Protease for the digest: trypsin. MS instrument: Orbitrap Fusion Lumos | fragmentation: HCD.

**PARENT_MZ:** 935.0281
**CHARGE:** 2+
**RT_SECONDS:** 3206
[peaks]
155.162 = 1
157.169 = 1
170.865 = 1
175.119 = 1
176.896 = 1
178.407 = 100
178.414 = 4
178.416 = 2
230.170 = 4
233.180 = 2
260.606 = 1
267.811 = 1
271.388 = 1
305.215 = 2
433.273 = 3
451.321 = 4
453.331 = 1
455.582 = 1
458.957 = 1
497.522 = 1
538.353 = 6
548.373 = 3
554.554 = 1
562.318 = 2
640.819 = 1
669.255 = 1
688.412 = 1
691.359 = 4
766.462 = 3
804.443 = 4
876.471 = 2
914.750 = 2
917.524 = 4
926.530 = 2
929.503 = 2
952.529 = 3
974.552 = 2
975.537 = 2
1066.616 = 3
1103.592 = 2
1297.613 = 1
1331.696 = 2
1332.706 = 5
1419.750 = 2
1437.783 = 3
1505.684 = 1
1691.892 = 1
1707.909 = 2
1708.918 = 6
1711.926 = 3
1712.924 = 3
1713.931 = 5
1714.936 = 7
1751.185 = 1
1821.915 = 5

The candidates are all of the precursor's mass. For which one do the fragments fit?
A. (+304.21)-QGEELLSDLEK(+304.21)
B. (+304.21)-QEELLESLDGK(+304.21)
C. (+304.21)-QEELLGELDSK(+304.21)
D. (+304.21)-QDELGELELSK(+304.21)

(C)
Ion types: b and y; matched: 3 for A, 7 for B, 12 for C and 4 for D.

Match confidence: 99%
Ion assignments:
305.215  intact tag
433.273  b1+
451.321  y1+
538.353  y2+
562.318  b2+
691.359  b3+
766.462  y4+
804.443  b4+
917.524  b5+
952.529  y6+
974.552  b6+
1103.592  b7+
1331.696  b9+
1419.750  y10-NH3+